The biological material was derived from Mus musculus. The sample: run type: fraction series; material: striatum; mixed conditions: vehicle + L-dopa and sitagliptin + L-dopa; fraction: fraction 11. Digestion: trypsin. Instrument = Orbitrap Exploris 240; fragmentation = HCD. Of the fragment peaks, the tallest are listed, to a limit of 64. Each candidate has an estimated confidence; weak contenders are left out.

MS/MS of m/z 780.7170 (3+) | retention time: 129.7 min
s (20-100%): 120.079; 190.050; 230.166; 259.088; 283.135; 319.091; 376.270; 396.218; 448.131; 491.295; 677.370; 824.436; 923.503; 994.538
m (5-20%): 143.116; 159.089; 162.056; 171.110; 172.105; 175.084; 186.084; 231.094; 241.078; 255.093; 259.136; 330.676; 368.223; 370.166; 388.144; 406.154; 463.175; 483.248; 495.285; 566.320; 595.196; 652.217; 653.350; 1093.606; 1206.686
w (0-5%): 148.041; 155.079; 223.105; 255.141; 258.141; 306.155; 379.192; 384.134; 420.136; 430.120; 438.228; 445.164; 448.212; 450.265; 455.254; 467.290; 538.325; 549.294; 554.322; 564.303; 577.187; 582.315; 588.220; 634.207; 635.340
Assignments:
y1	376.270
y2	491.295
y3	677.370
y4	824.436
y5	923.503
y6	994.538
y7	1093.606
y8	1206.686
b1	190.050
b2	319.091
b3	448.131
b4	595.196
b5	652.217
y3-NH3^2	330.676
b2-CH4SO	255.093
b3-CH4SO	384.134
b3-H2O	430.120
b4-H2O	577.187
b5-CH4SO	588.220
b5-H2O	634.207
a1	162.056
a3	420.136
int(GI-CO)	143.116
int(PG)	155.079
int(GI)	171.110
int(GQ)	186.084
int(EE-CO)	231.094
int(EE-H2O)	241.078
int(GIS)	258.141
int(EE)	259.088
int(PGQ)	283.135
int(SPGQ)	370.166
int(EEF-H2O)	388.144
int(PGQL)	396.218
int(EEF)	406.154
int(EEFG)	463.175
int(PGQLV)	495.285
int(PGQLVA)	566.320
imm(F)	120.079
imm(W)	159.089
intact tag	230.166
Possible identities:
1) (+42.01)-M(+15.99)EEFGISPGQLVAVFWDK(+229.16) (confidence 99%)
PTMs: acetylation on the N-terminus, oxidation on M1 and a TMT 6/10/11-plex tag on K18
Formula: C106[13C]4H163N22[15N]O31S
Theoretical neutral mass: 2339.1711 Da
Error: -17.9 ppm
Bond coverage: 13 of 17
Protein match: Anamorsin (Ciapin1, Q8WTY4)
Measured neutral mass: 2339.129 Da